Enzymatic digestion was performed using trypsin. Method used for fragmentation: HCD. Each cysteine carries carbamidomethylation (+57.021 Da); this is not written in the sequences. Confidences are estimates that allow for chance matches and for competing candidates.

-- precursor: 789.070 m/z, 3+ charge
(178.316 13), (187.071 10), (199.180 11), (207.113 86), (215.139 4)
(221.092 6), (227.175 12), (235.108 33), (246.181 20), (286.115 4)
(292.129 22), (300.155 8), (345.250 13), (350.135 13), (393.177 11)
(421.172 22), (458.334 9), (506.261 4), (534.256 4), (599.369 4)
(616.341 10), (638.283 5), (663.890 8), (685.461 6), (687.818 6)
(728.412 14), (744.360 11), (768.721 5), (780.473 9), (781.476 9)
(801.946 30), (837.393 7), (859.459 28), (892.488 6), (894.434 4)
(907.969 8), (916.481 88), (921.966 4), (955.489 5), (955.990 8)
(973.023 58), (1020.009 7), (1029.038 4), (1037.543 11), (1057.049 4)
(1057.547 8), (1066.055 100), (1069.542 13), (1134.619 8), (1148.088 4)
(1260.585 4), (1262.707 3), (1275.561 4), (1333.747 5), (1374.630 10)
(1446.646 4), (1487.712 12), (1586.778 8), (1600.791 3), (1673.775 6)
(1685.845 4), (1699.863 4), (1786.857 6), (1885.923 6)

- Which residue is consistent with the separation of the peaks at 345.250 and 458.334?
  Measured gap 113.084 versus residue mass 113.084: a match to leucine or isoleucine (L/I).

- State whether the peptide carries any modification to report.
  No.

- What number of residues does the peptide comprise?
  Residues: 21.

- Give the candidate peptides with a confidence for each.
  AYGEINDFEEQLRDAGVIVVK
Match confidence: 0.99

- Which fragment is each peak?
  y2 (246.181), y3 (345.250), y4 (458.334), y7 (685.461), y11++ (599.369), y12++ (663.890), y13++ (728.412), y14++ (801.946), y15++ (859.459), y16++ (916.481), y17++ (973.023), y18++ (1037.543), y19++ (1066.055), b2 (235.108), b3 (292.129), b4 (421.172), b5 (534.256), y16-NH3++ (907.969), y18-NH3++ (1029.038), y19-H2O++ (1057.049), y19-NH3++ (1057.547), a2 (207.113), a4 (393.177), a5 (506.261), int. GE (187.071), int. YG (221.092), int. GEI (300.155), int. YGE (350.135)

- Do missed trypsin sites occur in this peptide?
  1, on the C-terminal side of R13.

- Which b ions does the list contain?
  b2, b3, b4 and b5.

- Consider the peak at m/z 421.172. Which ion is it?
  The peak at m/z 421.172 is the ion b4, which here means the first 4 residues (AYGE), charge 1+.

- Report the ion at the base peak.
  At m/z 1066.055: y19++, corresponding to the last 19 residues (GEINDFEEQLRDAGVIVVK), charge 2+.